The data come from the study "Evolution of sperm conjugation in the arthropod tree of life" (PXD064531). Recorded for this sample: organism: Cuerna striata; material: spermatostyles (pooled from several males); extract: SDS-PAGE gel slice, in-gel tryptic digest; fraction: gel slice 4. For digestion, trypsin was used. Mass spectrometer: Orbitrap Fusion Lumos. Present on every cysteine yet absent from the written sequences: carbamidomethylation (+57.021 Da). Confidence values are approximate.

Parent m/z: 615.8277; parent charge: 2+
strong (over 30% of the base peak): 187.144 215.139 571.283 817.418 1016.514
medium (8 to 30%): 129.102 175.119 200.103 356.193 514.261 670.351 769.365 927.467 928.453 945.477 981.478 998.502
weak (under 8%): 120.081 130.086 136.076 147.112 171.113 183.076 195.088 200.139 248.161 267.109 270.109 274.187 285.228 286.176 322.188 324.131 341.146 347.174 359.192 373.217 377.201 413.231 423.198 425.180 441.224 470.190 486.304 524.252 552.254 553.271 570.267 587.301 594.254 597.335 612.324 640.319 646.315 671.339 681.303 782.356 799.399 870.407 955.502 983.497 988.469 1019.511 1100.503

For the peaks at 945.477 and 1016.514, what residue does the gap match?
The gap equals 71.037 and corresponds to alanine (A), which has a residue mass of 71.037.

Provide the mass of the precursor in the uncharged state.
In daltons, 1229.641, from (m/z − 1.00728) × 2.

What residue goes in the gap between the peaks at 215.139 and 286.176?
Peak-to-peak difference 71.037; matches alanine (A), residue mass 71.037.

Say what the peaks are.
147.112 y1 +K, 248.161 y2 +T, 377.201 y3 +E, 514.261 y4 +H, 571.283 y5 +G, 670.351 y6 +V, 817.418 y7 +F, 945.477 y8 +Q, 1016.514 y9 +A, 215.139 b2 +TI, 286.176 b3 +A, 983.497 b9, 129.102 y1-18, 130.086 y1-17, 359.192 y3-18, 553.271 y5-18, 927.467 y8-18, 928.453 y8-17, 998.502 y9-18, 187.144 a2, 955.502 a9, 195.088 int GH, 200.103 int AQ, 267.109 int HE, 324.131 int GHE, 347.174 int AQF, 423.198 int VGHE, 425.180 int GHET, 441.224 int FVGH, 120.081 imm(F)

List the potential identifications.
TIAQFVGHETK
Reliability: 99%

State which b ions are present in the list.
b2, b3 and b9.

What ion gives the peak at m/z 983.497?
The peak at m/z 983.497 is assigned to b9, which represents the first 9 residues (TIAQFVGHE), charge 1+.

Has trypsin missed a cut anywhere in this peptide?
No missed cleavages.

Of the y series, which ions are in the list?
y1, y2, y3, y4, y5, y6, y7, y8 and y9.